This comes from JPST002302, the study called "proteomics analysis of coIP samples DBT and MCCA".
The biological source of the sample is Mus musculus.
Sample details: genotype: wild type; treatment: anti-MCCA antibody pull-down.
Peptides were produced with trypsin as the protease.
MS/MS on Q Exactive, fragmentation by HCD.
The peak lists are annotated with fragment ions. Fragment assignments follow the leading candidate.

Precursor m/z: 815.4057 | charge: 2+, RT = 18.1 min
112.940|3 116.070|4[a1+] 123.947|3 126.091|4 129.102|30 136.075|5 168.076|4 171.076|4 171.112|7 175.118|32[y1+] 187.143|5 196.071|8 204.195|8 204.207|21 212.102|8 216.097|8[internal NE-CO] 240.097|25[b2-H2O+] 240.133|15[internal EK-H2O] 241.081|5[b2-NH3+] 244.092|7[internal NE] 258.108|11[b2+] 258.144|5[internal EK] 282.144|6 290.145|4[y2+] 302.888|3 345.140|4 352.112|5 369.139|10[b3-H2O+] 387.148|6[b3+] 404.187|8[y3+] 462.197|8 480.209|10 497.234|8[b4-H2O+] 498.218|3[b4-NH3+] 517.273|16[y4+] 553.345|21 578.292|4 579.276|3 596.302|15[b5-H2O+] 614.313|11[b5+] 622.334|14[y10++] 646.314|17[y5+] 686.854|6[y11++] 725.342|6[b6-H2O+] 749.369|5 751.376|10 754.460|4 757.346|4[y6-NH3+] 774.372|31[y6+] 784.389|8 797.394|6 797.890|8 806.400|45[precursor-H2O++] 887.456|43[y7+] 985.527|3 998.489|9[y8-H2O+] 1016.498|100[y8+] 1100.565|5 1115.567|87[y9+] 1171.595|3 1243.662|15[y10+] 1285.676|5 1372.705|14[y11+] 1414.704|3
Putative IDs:
- [Acetyl]-TNEKVELQELNDR, 90%
Modifications: acetylation on the N-terminus | Chemical formula: C67H112N20O27 | Calculated mass: 1628.8006 Da | Bond coverage: 11 of 12 | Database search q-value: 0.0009 | Measured neutral mass: 1628.797 Da